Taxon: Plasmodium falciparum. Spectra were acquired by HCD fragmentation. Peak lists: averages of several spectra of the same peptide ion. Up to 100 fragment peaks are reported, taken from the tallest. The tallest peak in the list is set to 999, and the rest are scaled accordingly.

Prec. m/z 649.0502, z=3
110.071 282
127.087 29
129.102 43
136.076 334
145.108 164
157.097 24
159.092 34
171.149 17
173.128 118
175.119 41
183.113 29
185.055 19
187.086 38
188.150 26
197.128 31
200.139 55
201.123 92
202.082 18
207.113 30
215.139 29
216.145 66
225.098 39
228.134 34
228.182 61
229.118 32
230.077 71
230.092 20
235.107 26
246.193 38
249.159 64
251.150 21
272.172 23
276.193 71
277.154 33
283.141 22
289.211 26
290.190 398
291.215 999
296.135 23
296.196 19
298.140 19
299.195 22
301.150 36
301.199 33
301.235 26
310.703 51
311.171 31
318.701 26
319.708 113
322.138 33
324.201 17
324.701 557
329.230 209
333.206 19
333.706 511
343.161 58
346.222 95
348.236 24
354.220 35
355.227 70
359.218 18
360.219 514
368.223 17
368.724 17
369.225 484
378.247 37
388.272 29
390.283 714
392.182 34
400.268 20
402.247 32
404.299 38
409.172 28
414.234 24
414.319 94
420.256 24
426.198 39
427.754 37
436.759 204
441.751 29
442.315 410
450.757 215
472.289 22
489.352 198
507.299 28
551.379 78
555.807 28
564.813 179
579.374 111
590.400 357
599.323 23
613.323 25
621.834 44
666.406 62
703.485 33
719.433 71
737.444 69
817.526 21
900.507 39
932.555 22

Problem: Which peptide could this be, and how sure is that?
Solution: [iTRAQ4plex]-ALLHSAYLDNITVVK[iTRAQ4plex]
Match confidence: firm

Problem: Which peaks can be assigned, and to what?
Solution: y1+ at 291.215; y2+ at 390.283; b5-H2O++ at 324.701; b6-H2O++ at 360.219; b5++ at 333.706; b6++ at 369.225; b3+ at 442.315; b4++ at 290.190; y4+ at 590.400; immonium Y at 136.076; immonium H at 110.071; b7++ at 450.757; b2+ at 329.230; y3+ at 489.352; b9++ at 564.813; whole tag at 145.108; TV-CO internal at 173.128; b4+ at 579.374; a3+ at 414.319; TV internal at 201.123; a4+ at 551.379; DN internal at 230.077; b6-H2O+ at 719.433; b6+ at 737.444; b1+ at 216.145; YL-CO internal at 249.159; b5+ at 666.406; LDN internal at 343.161; NI-CO internal at 200.139; b10++ at 621.834; HS internal at 225.098; b7+ at 900.507; NI internal at 228.134; YLD internal at 392.182; SAY internal at 322.138; y5+ at 703.485; YL internal at 277.154; LD internal at 229.118; IT-H2O internal at 197.128; AY-CO internal at 207.113; b7-H2O++ at 441.751; TV-H2O internal at 183.113; IT internal at 215.139; b9-H2O++ at 555.807; b8++ at 507.299; a2+ at 301.235; AY internal at 235.107; a1+ at 188.150; b10-NH3++ at 613.323; HSA internal at 296.135; y7+ at 932.555; y6+ at 817.526; LH internal at 251.150; DN-CO internal at 202.082

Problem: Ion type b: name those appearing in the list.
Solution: b1, b2, b3, b4, b5, b6, b7, b8, b9 and b10.

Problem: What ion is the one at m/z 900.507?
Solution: m/z 900.507, ion b7+, the first 7 residues (ALLHSAY), charge 1+.